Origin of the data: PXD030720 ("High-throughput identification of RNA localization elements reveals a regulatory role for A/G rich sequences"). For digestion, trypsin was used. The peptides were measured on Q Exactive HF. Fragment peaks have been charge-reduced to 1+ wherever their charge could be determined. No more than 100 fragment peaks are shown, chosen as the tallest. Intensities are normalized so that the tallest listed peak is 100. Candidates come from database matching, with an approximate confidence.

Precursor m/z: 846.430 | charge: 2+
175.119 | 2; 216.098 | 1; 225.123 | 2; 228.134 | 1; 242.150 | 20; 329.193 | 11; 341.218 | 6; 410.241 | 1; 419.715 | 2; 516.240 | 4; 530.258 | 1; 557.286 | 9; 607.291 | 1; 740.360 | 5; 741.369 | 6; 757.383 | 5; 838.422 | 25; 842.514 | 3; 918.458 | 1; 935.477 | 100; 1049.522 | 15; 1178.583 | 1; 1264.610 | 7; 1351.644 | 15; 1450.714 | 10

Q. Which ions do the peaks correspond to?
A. {"175.119": "y1", "329.193": "y3", "557.286": "y5", "741.369": "y7", "838.422": "y8", "419.715": "y8++", "935.477": "y9", "1049.522": "y10", "1264.610": "y12", "1351.644": "y13", "1450.714": "y14", "242.150": "b2", "341.218": "b3", "757.383": "b7", "918.458": "y9-NH3", "225.123": "b2-NH3", "410.241": "b4-H2O", "740.360": "b7-NH3", "216.098": "internal SQ", "228.134": "internal QV", "607.291": "internal PPPSPM"}

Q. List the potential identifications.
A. IQVSSQNPPPSPMPGR
Assignment confidence: 0.99
Competing matches: none